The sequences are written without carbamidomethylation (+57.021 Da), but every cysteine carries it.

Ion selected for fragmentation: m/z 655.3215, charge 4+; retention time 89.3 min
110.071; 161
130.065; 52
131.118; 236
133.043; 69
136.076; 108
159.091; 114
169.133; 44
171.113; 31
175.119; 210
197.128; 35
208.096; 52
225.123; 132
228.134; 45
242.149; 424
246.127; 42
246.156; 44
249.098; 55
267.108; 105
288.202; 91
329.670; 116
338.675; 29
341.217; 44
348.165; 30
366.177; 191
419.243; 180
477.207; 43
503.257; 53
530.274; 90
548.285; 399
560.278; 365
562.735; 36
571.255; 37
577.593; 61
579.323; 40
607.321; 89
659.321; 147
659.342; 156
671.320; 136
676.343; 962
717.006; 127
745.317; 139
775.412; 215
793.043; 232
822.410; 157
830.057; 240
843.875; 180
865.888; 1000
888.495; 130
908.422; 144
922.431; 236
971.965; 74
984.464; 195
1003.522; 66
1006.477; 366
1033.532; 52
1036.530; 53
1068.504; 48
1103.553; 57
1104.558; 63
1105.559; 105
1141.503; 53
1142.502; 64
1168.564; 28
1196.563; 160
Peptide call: LQVEHPVTECITGLDLVQEMIR, carrying a calcium ion in place of two protons (+37.947 Da) at an undetermined site, 0.90
From protein: Propionyl-CoA carboxylase alpha chain, mitochondrial (PCCA, P05165)
Explained peaks: b15^2 (865.89), y5 (676.34), b2 (242.15), y4 (548.29), y17^2 (1006.48), b16^2 (922.43), y20^3 (793.04), y6 (775.41), y1 (175.12), int. VEH (366.18), y3 (419.24), immonium H (110.07), y5-NH3 (659.32), y15^2 (908.42), b2-NH3 (225.12), y7 (888.50), y18^3 (717.01), y5-H2O^2 (329.67), int. EH (267.11), y2 (288.20), y4-H2O (530.27), b5 (607.32), b17^2 (971.97), immonium C(cam) (133.04), y8 (1003.52), int. EH-H2O (249.10), int. QV (228.13), int. PV-CO (169.13), b3 (341.22), a5 (579.32), int. PV (197.13), int. GL (171.11), int. VEH-H2O (348.17), y5^2 (338.68)

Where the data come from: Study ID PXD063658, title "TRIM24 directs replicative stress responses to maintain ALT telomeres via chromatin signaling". Taxon: Homo sapiens. Enzyme used for proteolysis: trypsin. The measurements used Orbitrap Fusion Lumos as the mass spectrometer and HCD for fragmentation.